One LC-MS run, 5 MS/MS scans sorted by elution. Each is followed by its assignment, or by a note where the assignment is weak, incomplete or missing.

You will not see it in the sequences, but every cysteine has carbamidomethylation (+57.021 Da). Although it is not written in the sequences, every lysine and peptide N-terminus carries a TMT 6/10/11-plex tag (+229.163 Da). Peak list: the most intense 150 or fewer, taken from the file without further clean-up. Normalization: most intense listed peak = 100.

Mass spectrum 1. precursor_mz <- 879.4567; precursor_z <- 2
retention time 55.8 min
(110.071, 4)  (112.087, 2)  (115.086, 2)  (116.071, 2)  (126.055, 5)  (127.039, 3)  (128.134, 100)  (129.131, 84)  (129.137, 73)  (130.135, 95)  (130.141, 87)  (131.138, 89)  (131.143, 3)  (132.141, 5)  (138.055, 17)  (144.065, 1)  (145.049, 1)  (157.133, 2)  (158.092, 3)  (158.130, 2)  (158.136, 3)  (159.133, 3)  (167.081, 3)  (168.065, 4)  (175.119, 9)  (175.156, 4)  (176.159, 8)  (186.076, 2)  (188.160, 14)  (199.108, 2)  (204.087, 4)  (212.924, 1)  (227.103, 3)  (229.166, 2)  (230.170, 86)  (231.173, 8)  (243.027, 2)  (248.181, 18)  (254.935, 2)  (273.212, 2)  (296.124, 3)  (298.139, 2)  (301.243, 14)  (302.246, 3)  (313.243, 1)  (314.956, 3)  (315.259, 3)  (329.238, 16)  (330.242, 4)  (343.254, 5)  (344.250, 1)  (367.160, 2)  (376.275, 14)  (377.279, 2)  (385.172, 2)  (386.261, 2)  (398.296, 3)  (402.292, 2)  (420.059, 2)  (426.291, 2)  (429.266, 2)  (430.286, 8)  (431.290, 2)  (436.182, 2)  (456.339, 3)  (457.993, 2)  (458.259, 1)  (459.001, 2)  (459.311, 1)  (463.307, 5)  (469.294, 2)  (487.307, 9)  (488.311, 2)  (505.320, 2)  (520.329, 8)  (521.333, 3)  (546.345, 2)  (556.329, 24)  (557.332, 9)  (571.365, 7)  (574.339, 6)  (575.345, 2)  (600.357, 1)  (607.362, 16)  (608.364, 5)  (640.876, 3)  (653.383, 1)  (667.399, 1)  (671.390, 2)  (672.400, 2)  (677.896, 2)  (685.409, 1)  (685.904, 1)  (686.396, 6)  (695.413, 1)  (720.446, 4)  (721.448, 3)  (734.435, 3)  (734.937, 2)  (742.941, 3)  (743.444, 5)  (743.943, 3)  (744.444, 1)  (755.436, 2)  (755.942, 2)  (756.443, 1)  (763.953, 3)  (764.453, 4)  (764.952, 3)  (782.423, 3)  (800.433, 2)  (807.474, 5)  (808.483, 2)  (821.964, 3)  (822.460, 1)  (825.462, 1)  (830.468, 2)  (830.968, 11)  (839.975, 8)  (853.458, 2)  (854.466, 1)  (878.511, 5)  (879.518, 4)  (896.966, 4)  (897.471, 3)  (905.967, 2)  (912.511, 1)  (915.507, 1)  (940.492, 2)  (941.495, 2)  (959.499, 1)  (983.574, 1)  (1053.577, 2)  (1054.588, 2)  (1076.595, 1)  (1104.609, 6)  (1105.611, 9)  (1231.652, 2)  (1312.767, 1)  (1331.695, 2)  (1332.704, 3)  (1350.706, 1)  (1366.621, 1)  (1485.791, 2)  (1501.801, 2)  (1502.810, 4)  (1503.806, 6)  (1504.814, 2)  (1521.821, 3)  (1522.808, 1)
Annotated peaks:
128.134	reporter ion
129.131	reporter ion
129.137	reporter ion
130.135	reporter ion
130.141	reporter ion
131.138	reporter ion
131.143	reporter ion
132.141	reporter ion isotope
230.170	tag ion
231.173	tag ion isotope
298.139	internal PEA
301.243	a1
302.246	a1 isotope
329.238	b1
330.242	b1 isotope
376.275	y1
377.279	y1 isotope
385.172	internal PEAS
402.292	a2
430.286	b2
431.290	b2 isotope
459.311	a3
463.307	y2
469.294	b3-H2O
487.307	b3
488.311	b3 isotope
520.329	y3
521.333	y3 isotope
556.329	b4-H3PO4
557.332	b4-H3PO4 isotope
607.362	y4
608.364	y4 isotope
653.383	b5-H3PO4
720.446	y5
721.448	y5 isotope
782.423	b6-H3PO4
807.474	y6
808.483	y6 isotope
830.468	parent-H3PO4^2+
853.458	b7-H3PO4
854.466	b7-H3PO4 isotope
940.492	b8-H3PO4
941.495	b8-H3PO4 isotope
1053.577	b9-H3PO4
1054.588	b9-H3PO4 isotope
1104.609	y9
1331.695	y12-H3PO4
ID: VTGS(ph)PEASISGSK
Match confidence: almost certain

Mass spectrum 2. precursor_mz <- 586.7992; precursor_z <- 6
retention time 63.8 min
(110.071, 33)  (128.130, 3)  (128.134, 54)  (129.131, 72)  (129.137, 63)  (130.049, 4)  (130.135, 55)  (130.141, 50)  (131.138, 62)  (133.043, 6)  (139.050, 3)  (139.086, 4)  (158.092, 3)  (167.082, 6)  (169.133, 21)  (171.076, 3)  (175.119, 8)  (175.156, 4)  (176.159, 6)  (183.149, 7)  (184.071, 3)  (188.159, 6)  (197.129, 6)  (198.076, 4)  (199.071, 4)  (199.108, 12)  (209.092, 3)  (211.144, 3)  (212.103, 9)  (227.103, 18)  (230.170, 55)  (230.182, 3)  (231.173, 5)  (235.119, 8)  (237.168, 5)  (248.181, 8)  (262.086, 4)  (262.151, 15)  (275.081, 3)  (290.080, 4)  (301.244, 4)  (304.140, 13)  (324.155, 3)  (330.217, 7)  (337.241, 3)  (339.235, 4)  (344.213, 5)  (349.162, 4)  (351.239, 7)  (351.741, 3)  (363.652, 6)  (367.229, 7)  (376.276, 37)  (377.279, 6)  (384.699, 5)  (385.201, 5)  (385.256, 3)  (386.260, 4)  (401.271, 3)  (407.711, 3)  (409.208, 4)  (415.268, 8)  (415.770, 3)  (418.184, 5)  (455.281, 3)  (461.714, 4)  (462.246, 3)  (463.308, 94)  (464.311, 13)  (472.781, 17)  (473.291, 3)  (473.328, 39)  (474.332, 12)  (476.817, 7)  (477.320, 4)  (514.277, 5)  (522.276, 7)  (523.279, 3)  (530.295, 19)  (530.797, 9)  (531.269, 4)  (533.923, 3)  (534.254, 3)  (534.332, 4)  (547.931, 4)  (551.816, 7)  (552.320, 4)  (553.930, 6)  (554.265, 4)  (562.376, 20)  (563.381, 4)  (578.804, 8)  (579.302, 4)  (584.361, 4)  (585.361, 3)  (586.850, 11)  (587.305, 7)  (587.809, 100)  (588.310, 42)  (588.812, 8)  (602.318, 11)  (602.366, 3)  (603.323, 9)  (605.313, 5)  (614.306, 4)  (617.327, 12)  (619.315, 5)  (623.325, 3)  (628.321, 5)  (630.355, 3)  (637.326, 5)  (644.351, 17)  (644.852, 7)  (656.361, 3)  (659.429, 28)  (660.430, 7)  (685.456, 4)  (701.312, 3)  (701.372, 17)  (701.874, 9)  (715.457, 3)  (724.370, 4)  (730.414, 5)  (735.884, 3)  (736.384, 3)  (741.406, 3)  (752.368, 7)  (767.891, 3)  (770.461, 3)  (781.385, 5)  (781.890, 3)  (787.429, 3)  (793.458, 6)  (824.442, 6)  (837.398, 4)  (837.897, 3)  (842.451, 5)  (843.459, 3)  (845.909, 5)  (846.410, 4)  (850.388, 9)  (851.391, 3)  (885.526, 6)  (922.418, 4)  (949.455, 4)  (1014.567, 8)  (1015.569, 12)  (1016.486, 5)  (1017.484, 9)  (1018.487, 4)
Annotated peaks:
110.071	H immonium
128.130	reporter ion
128.134	reporter ion
129.131	reporter ion
129.137	reporter ion
130.135	reporter ion
130.141	reporter ion
131.138	reporter ion
133.043	C(cam) immonium
230.170	tag ion
231.173	tag ion isotope
324.155	internal PEP
330.217	y4^2+
344.213	b1
349.162	internal PHN
351.239	b2^2+
351.741	b2^2+ isotope
376.276	y1
377.279	y1 isotope
415.268	b3^2+
415.770	b3^2+ isotope
462.246	internal PHNI
463.308	y2
464.311	y2 isotope
472.781	b4^2+
530.295	b5^2+
530.797	b5^2+ isotope
562.376	y3
563.381	y3 isotope
578.804	b6-H2O^2+
579.302	b6-H2O^2+ isotope
644.351	b7^2+
644.852	b7^2+ isotope
659.429	y4
660.430	y4 isotope
701.372	b8^2+
701.874	b8^2+ isotope
770.461	y5-H2O
781.385	b9^2+
781.890	b9^2+ isotope
837.398	b10-NH3^2+
837.897	b10-NH3^2+ isotope
845.909	b10^2+
846.410	b10^2+ isotope
885.526	y6
ID: NKQDDDLNCEPLS(ph)PHNITPEPVSK at M+1
Match confidence: about even
Next best: NKQDDDLNCEPLSPHNIT(ph)PEPVSK at M+1, less likely; NKQDDDLNCEPLS(ph)PHN(deam)ITPEPVSK, less likely

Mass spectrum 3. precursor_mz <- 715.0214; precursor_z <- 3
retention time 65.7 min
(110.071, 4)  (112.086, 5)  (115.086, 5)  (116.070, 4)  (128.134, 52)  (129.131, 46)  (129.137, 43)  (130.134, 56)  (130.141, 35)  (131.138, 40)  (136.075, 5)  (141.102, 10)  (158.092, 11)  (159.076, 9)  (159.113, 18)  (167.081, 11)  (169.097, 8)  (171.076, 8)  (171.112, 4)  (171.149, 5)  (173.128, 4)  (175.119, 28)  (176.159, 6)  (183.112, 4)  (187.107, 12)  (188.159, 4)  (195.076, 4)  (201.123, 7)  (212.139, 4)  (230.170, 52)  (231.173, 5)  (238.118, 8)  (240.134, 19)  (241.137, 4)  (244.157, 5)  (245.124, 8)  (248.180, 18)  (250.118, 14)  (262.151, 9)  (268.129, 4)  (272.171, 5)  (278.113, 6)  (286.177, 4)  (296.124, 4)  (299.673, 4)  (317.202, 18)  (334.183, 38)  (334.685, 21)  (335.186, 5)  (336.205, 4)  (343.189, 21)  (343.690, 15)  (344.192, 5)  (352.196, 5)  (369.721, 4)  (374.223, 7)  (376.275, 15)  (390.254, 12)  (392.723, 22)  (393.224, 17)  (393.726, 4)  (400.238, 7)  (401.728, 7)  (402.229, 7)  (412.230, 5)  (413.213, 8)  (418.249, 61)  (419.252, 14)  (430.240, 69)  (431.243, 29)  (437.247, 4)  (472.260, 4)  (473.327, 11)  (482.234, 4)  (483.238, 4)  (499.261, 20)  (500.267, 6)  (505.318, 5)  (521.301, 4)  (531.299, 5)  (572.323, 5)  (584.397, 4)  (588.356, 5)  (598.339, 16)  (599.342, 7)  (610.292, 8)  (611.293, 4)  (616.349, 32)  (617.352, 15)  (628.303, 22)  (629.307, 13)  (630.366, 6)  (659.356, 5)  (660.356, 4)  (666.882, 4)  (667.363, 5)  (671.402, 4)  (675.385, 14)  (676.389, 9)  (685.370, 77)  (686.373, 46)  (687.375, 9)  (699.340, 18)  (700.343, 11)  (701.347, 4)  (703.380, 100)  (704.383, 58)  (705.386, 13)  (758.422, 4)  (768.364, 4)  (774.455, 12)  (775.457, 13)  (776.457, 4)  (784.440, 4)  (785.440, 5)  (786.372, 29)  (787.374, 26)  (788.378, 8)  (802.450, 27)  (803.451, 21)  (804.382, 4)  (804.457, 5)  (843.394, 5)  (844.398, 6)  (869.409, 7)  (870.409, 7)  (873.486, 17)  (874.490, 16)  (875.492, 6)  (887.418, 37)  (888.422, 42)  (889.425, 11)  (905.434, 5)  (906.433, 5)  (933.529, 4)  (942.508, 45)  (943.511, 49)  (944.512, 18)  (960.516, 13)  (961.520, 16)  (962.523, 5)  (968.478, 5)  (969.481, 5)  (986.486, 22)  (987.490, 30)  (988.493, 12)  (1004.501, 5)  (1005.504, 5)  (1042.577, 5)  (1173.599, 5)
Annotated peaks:
112.086	R-NH3 immonium
128.134	reporter ion
129.131	reporter ion
129.137	reporter ion
130.134	reporter ion
130.141	reporter ion
131.138	reporter ion
141.102	internal PA-CO
158.092	y1-NH3
159.076	internal AS
159.113	internal SV-CO
169.097	internal PA
171.112	internal VA
173.128	internal VT-CO
175.119	y1
183.112	internal VT-H2O
187.107	internal SV
201.123	internal VT
230.170	tag ion
231.173	tag ion isotope
245.124	y2-NH3
262.151	y2
286.177	internal SVV
317.202	b1
390.254	a2
400.238	b2-H2O
412.230	y4-H2O
413.213	y4-NH3
418.249	b2
419.252	b2 isotope
430.240	y4
431.243	y4 isotope
499.261	y5-H3PO4
500.267	y5-H3PO4 isotope
588.356	a4
598.339	b4-H2O
599.342	b4-H2O isotope
616.349	b4
617.352	b4 isotope
628.303	y6-H3PO4
629.307	y6-H3PO4 isotope
675.385	a5
676.389	a5 isotope
685.370	b5-H2O
686.373	b5-H2O isotope
687.375	b5-H2O 2nd isotope
699.340	y7-H3PO4
700.343	y7-H3PO4 isotope
701.347	y7-H3PO4 2nd isotope
703.380	b5
704.383	b5 isotope
705.386	b5 2nd isotope
774.455	a6
784.440	b6-H2O
786.372	y8-H3PO4
787.374	y8-H3PO4 isotope
788.378	y8-H3PO4 2nd isotope
802.450	b6
803.451	b6 isotope
804.457	b6 2nd isotope
873.486	b7
874.490	b7 isotope
875.492	b7 2nd isotope
887.418	y9-H3PO4
888.422	y9-H3PO4 isotope
889.425	y9-H3PO4 2nd isotope
942.508	b8-H2O
943.511	b8-H2O isotope
944.512	b8-H2O 2nd isotope
960.516	b8
961.520	b8 isotope
962.523	b8 2nd isotope
986.486	y10-H3PO4
ID: STPTSVASVVTSAES(ph)PASR
Match confidence: almost certain

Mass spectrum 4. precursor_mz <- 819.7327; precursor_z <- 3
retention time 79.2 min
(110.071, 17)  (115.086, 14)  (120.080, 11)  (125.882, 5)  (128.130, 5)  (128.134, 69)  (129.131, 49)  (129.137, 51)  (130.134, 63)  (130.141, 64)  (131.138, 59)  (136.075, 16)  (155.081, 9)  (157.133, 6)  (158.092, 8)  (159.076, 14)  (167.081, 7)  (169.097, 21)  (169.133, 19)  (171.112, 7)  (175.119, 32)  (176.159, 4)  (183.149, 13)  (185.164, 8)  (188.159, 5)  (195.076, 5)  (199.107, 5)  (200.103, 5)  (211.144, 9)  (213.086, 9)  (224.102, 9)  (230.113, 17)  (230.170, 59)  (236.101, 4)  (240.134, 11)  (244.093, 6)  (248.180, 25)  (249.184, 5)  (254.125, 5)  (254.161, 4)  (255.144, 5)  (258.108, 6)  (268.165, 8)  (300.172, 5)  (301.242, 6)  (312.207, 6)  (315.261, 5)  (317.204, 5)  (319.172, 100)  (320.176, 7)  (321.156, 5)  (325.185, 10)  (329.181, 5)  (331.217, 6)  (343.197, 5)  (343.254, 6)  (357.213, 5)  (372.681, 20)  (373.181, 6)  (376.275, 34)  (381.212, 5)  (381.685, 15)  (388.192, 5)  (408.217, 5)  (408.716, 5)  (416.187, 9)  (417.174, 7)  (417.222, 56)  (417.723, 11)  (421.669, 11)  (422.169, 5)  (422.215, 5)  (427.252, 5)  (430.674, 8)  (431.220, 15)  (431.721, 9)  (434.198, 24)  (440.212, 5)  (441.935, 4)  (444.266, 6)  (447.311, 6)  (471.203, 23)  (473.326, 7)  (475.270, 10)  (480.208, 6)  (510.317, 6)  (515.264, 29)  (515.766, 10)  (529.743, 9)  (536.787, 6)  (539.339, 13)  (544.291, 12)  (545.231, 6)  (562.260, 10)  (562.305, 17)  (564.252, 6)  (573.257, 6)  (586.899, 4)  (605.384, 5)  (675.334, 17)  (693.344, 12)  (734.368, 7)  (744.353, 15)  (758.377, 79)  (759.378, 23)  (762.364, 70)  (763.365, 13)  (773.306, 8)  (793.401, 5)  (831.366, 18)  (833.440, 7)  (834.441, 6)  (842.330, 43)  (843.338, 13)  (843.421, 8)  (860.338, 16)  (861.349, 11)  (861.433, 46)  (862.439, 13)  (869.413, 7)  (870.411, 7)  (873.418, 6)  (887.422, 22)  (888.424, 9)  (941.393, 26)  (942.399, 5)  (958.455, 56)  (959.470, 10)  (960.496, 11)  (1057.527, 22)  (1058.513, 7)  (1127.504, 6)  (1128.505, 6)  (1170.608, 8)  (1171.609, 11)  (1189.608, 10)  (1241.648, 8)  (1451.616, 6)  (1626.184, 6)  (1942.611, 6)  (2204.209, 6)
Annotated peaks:
128.130	reporter ion
128.134	reporter ion
129.131	reporter ion
129.137	reporter ion
130.134	reporter ion
130.141	reporter ion
131.138	reporter ion
158.092	y1-NH3
159.076	internal TG
171.112	internal VA
175.119	y1
230.113	internal SAA
230.170	tag ion
244.093	internal QN(deam)
317.204	b1
319.172	y3
320.176	y3 isotope
325.185	internal PVQ
329.181	internal VSAA
343.197	internal SAAL
357.213	internal VVSA
416.187	y4-H2O
417.174	y4-NH3
434.198	y4
440.212	internal PVQN(deam)
475.270	b3
544.291	b4-H2O
545.231	y5-NH3
562.260	y5
562.305	b4
675.334	b5-H2O
693.344	b5
758.377	y7
759.378	y7 isotope
762.364	b6-H3PO4
763.365	b6-H3PO4 isotope
842.330	b6-H2O
843.338	b6-H2O isotope
860.338	b6
861.349	b6 isotope
861.433	b7-H3PO4
862.439	b7-H3PO4 isotope
869.413	y8-H2O
870.411	y8-H2O isotope
887.422	y8
888.424	y8 isotope
941.393	b7-H2O
942.399	b7-H2O isotope
958.455	y9
960.496	b8-H3PO4
1057.527	y10
1127.504	b9-H2O
1128.505	b9-H2O isotope
1170.608	y11
1171.609	y11 isotope
1189.608	b11-H3PO4
1241.648	y12
ID: STGSMS(ph)VVSAALVAEPVQN(deam)GSR
Match confidence: highly likely

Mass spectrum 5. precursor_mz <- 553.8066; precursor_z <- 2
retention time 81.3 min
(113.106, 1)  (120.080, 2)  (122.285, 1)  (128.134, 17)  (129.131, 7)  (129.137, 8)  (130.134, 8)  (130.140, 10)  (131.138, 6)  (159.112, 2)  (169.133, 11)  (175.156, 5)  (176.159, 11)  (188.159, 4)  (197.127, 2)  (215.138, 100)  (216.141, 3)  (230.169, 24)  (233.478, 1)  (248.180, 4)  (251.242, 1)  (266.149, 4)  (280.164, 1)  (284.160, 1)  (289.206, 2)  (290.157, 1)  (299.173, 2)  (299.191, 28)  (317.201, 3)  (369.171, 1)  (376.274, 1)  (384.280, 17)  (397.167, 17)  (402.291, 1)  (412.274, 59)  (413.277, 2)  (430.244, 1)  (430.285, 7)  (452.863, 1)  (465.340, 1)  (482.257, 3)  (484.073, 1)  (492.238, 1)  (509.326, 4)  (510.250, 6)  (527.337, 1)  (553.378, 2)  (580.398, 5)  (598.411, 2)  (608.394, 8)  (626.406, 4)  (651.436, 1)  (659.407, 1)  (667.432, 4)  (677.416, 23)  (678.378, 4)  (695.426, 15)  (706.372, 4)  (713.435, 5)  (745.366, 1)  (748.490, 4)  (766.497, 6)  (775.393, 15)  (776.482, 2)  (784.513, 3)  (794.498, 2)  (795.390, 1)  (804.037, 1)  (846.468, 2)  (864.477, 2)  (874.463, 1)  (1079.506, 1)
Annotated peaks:
128.134	reporter ion
129.131	reporter ion
129.137	reporter ion
130.134	reporter ion
130.140	reporter ion
131.138	reporter ion
197.127	y2-H2O
215.138	y2
216.141	y2 isotope
230.169	tag ion
266.149	internal PVS-H2O
284.160	internal PVS
369.171	a1
397.167	b1
412.274	b2-H3PO4
413.277	b2-H3PO4 isotope
482.257	a2
492.238	b2-H2O
509.326	b3-H3PO4
510.250	b2
608.394	b4-H3PO4
678.378	a4
695.426	b5-H3PO4
706.372	b4
775.393	b5-H2O
794.498	b6-H3PO4
874.463	b6-H2O
ID: S(ph)LPVSVPV
Match confidence: almost certain

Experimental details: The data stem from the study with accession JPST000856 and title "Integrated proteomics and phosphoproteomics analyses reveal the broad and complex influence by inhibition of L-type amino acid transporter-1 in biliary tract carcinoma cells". Sample from Homo sapiens. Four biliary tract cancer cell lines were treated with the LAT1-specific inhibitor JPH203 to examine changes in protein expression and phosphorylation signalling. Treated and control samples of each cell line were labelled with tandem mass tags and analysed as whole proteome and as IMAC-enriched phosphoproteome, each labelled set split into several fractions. Recorded for this sample: strain: KKU-213; material: biliary tract cancer cells; extract: IMAC phosphopeptide enrichment. Cleaved with trypsin. For these measurements the instrument was Q Exactive.